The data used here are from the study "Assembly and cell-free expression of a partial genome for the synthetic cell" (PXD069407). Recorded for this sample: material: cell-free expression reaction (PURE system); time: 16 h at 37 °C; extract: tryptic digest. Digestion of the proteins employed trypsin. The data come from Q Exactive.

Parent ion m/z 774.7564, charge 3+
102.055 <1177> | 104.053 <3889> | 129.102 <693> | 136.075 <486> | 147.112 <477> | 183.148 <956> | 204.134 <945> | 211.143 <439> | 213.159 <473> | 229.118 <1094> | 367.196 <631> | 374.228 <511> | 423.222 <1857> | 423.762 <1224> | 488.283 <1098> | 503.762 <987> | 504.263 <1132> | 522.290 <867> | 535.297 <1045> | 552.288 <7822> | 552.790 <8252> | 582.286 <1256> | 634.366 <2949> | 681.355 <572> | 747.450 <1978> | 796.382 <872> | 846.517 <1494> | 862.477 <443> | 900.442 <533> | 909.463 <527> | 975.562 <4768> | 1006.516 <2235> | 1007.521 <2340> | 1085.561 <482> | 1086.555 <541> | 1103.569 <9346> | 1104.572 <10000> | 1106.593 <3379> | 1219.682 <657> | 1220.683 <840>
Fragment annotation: Imm-E = 102.055; Imm-M = 104.053; y1-H2O = 129.102; Imm-Y = 136.075; y1 = 147.112; LP-CO internal = 183.148; y2 = 204.134; LP internal = 211.143; LV internal = 213.159; VE internal = 229.118; y3 = 367.196; b7^2 = 374.228; PPID internal = 423.222; b8^2 = 423.762; b9^2 = 488.283; y9^2 = 503.762; y9^2 isotope = 504.263; PPIDV internal = 522.290; b5 = 535.297; y10^2 = 552.288; y10^2 isotope = 552.790; y5 = 582.286; b6 = 634.366; y6 = 681.355; b7 = 747.450; y7 = 796.382; b8 = 846.517; b16-NH3^2 = 862.477; y8 = 909.463; b9 = 975.562; y9 = 1006.516; y9 isotope = 1007.521; y10-H2O = 1085.561; y10-H2O isotope = 1086.555; y10 = 1103.569; y10 isotope = 1104.572; b10 = 1106.593; b11 = 1219.682; b11 isotope = 1220.683
Leading candidate: LHNGLVIVEMLPPIDVSQYGK
Posterior probability: 99%
Mods: none; Calculated monoisotopic mass: 2321.2453 Da; Precursor error: +0.9 ppm; Matched intensity: 99%; Cleavages seen: 15 of 20; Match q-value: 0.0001; From protein: 1-acyl-sn-glycerol-3-phosphate acyltransferase (plsC, P26647); Measured neutral mass: 2321.247 Da; Residues whose order the peaks leave open: L1-L5, S17-Q18